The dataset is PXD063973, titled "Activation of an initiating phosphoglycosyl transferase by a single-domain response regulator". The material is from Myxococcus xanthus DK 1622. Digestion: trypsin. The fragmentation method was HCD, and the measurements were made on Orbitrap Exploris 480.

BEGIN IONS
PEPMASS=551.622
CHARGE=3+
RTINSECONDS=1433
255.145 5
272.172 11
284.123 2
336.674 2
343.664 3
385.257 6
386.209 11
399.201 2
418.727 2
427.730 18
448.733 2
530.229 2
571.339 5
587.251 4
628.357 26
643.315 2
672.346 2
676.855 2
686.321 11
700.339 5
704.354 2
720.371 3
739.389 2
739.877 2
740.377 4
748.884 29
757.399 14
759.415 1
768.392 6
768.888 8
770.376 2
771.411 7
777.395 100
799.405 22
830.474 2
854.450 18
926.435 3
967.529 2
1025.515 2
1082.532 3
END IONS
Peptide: VGGSNRDLPEGWIPR
Estimated probability: 0.99
Modified residues: none
Molecular formula: C72H113N23O22
Calculated mass: 1651.8431 Da
Share of listed intensity explained: 88%
From protein: NADH-quinone oxidoreductase subunit D (nuoD, Q1D8S7)
Residues: 181-195
Observed mass: 1651.844 Da
Marked peaks: 255.145 y(2)-NH3 | 272.172 y(2) | 284.123 int PEG | 343.664 b(7)^2+ | 385.257 y(3) | 418.727 y(7)-H2O^2+ | 427.730 y(7)^2+ | 448.733 b(9)^2+ | 571.339 y(4) | 628.357 y(5) | 676.855 y(11)^2+ | 686.321 b(7) | 720.371 y(12)^2+ | 739.389 y(6)-H2O | 739.877 b(14)^2+ | 740.377 y(6)-NH3 | 748.884 y(13)^2+ | 757.399 y(6) | 768.392 y(14)-H2O^2+ | 768.888 y(14)-NH3^2+ | 771.411 a(8) | 777.395 y(14)^2+ | 799.405 b(8) | 854.450 y(7) | 967.529 y(8) | 1082.532 b(11)